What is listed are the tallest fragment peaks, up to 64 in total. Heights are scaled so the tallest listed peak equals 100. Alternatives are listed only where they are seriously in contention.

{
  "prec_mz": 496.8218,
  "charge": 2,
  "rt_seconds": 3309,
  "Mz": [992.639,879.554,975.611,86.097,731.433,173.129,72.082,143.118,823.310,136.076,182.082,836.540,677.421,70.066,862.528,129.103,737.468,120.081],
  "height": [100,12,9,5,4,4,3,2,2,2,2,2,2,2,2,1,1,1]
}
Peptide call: RVAPPRALL
Estimated probability: 90%
Runners-up: none close
PTMs: none | Calculated monoisotopic mass: 991.6291 Da | Error: -0.0 ppm | Share of listed intensity explained: 76% | Bonds covered: 3 of 8 | From protein: Rab11 family-interacting protein 5 (RAB11FIP5, Q9BXF6) | Species: Homo sapiens | Order taken from the database: A3-R6, A7-L9
Peak identities:
737.47 → y7
836.54 → y8 +V
677.42 → b6
731.43 → b7-NH3
992.64 → precursor
70.07 → imm P
72.08 → imm V
86.10 → imm L/I

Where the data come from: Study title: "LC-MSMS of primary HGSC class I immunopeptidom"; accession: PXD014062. The sample under study is from Homo sapiens. Tumor homogenized in CHAPS lysis buffer; MHC class I peptides immunoprecipitated with W6/32 antibody beads, dried; nano-LC C18 56-min gradient on Q Exactive HF, data-dependent top-20 MS/MS. Sample conditions: material: ovarian tumor tissue; clinical group: high-grade serous ovarian carcinoma; extract: MHC class I immunoprecipitated peptides (W6/32). No digest: the peptides were measured without adding a protease. Recorded on Q Exactive HF.